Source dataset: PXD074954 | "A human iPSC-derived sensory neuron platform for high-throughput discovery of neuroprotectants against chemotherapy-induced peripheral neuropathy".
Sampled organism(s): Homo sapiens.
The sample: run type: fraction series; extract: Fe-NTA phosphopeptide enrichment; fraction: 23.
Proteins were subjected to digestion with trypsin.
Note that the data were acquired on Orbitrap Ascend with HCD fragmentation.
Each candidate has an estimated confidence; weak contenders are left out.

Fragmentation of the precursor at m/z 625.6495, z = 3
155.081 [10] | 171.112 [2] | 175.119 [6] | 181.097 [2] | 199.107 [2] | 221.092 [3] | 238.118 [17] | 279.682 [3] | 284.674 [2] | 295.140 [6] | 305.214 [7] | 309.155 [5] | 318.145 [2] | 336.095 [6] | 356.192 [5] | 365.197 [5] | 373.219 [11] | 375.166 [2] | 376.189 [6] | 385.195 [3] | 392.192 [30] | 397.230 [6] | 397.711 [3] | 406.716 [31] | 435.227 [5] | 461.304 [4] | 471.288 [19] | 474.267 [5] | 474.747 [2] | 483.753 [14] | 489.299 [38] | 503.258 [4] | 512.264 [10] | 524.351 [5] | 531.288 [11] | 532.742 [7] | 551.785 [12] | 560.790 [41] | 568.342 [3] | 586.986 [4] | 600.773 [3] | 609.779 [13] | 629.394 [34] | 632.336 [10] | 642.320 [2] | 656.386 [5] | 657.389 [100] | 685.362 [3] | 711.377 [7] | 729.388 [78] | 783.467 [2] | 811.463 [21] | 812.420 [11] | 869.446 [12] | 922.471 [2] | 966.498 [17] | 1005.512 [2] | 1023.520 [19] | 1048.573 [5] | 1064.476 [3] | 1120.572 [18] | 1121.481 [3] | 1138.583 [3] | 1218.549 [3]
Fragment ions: internal-PG 155.081; internal-PT-CO 171.112; y1 175.119; internal-PT-H2O 181.097; internal-PT 199.107; cleaved tag 305.214; internal-PGPG 309.155; internal-PGT[Phospho] 336.095; y3-NH3 356.192; y7^2 365.197; y3 373.219; y8-H3PO4^2 406.716; y9-H3PO4^2 435.227; a2 461.304; b2-H2O 471.288; y4 474.267; y10-H3PO4^2 483.753; b2 489.299; y11-H3PO4^2 512.264; y5 531.288; y10^2 532.742; y12-H3PO4^2 560.790; b3-H2O 568.342; y12-H2O^2 600.773; y12^2 609.779; a4 629.394; y6 632.336; b4 657.389; y7-H2O 711.377; y7 729.388; a6 783.467; b6 811.463; y8-H3PO4 812.420; y9-H3PO4 869.446; y10-H3PO4 966.498; y11-H3PO4 1023.520; b9-H3PO4 1048.573; y10 1064.476; y12-H3PO4 1120.572; y12 1218.549
Proposed sequence: [TMTpro]-PSPAPGPGT[Phospho]PTGTPTR
Reliability: 0.99
Modifications: a TMTpro tag on the N-terminus and phosphorylation on T9 | Formula: C72[13C]7H129N20[15N]2O28P | Theoretical neutral mass: 1873.9260 Da | Precursor mass error: +0.4 ppm | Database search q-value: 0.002 | From protein: TBC1 domain family member 10B (TBC1D10B, Q4KMP7) | Location: 140-155 | Species: Homo sapiens | Precursor neutral mass: 1873.927 Da | Order taken from the database: P1-S2, P3-A4, P5-G6, P7-T9, P14-T15